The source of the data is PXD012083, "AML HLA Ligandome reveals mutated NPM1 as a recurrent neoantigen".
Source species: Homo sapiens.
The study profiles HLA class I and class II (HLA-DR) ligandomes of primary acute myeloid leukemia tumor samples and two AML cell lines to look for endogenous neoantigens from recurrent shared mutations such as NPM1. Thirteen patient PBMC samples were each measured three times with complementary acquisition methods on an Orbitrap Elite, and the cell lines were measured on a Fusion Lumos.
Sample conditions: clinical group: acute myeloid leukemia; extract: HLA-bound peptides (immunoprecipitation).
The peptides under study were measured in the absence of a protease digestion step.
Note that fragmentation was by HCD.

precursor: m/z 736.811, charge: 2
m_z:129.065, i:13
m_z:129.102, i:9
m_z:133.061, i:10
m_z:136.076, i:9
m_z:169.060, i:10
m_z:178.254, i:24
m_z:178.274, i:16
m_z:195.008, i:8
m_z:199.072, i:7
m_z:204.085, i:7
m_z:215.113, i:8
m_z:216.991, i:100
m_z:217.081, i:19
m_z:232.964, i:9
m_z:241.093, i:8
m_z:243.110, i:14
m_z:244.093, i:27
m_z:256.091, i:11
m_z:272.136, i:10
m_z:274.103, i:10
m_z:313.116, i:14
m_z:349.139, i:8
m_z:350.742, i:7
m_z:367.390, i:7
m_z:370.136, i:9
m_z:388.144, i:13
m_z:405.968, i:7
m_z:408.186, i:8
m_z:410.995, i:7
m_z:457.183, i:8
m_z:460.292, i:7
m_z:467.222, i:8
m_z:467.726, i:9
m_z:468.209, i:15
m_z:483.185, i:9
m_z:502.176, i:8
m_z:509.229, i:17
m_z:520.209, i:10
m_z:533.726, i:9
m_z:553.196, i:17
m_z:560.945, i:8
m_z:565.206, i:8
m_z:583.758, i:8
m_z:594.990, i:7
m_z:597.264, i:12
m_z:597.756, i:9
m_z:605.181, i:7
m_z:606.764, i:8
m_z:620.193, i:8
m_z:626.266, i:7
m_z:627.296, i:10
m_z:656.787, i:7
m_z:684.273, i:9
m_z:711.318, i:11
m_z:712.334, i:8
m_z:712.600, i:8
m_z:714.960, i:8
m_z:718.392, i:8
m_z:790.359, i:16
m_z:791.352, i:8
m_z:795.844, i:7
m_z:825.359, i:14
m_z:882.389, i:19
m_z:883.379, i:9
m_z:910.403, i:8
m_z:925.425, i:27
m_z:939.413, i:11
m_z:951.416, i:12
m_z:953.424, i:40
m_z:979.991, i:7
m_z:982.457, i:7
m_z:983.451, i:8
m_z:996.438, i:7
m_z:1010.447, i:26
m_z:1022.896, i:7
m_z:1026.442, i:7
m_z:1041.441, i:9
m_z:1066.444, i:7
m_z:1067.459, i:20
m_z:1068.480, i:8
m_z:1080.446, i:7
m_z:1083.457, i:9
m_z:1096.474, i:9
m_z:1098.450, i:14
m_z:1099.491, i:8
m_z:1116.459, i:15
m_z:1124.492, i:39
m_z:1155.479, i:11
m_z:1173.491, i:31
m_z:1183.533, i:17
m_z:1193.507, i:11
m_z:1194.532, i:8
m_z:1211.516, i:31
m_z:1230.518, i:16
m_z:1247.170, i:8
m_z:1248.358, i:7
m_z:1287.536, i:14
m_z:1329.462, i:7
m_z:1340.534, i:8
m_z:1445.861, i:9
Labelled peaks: b2 (129.065) | y2 (133.061) | imm(Y) (136.076) | a4 (215.113) | b4 (243.110) | y3-H2O (244.093) | int. GSE-H2O (256.091) | int. GSE (274.103) | y4 (349.139) | y5-H2O (388.144) | b11-H2O 2+ (468.209) | y7 (520.209) | b15-H2O 2+ (597.264) | b15-NH3 2+ (597.756) | y14-H2O 2+ (606.764) | b9 (627.296) | b10 (790.359) | a11 (925.425) | b11 (953.424) | b12 (1010.447) | y11-H2O (1041.441) | b13 (1067.459) | y12-H2O (1098.450) | y12 (1116.459) | b14 (1124.492) | y13-H2O (1155.479) | y13 (1173.491) | a15 (1183.533) | b15-H2O (1193.507) | b15 (1211.516) | y14 (1230.518) | y15 (1287.536)
Ranking:
1. AGGGGGGGRYYGGGSEGG | 0.99
Modifications: none; Monoisotopic mass: 1471.6076 Da; Explained intensity: 42%; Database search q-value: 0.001; Source protein: Heterogeneous nuclear ribonucleoprotein L (HNRNPL, P14866); Position in protein: 38-55; Observed mass: 1471.607 Da